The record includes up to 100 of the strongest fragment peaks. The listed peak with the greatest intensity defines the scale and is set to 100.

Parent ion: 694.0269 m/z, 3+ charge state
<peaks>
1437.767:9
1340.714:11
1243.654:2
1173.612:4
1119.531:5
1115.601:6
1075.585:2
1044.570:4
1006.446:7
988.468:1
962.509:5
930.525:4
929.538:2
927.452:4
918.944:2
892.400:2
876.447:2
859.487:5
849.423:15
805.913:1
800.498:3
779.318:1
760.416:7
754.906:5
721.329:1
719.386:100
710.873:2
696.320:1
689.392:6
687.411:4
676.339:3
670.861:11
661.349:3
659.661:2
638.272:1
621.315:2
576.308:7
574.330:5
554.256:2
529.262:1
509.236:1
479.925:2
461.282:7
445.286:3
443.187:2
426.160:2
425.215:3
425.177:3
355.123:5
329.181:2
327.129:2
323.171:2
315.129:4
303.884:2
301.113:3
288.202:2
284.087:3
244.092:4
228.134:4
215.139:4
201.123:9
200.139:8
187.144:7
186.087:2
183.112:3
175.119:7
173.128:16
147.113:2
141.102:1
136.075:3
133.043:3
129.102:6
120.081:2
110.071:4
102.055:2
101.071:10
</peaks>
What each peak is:
175.119	y1
445.286	y4
574.330	y5
687.411	y6
800.498	y7
929.538	y8
1115.601	y10
1243.654	y11
1340.714	y12
670.861	y12(2+)
1437.767	y13
719.386	y13(2+)
754.906	y14(2+)
876.447	y17(2+)
201.123	b2
329.181	b3
710.873	y13-NH3(2+)
183.112	b2-H2O
554.256	b6-H2O
173.128	a2
186.087	internal-QG
200.139	internal-AK
244.092	internal-GDA
301.113	internal-QGD
315.129	internal-QGE
323.171	internal-PPQ
509.236	internal-PPQGE
638.272	internal-PPQGEE
101.071	imm. Q
102.055	imm. E
Candidate: SLQGDAAPPQGEELIEAAKR
Estimated confidence: very strong, 99%
Mods: none
Share of listed intensity explained: 60%
Cleavages seen: 13 of 19
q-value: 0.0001
Source protein: Diacylglycerol kinase zeta (DGKZ, Q13574)
Position in protein: 781-800
Observed mass: 2079.059 Da
Order taken from the database: S1-L2, G4-A6, G11-E12, A17-K19

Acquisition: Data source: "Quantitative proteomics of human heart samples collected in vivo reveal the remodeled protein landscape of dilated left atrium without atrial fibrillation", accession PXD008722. Sample organism: Homo sapiens. Conditions of this sample: material: right atrium biopsy; clinical group: mitral valve regurgitation; fraction: 12. Proteins were cut into peptides with trypsin. Precursors were fragmented using HCD; instrument: Q Exactive.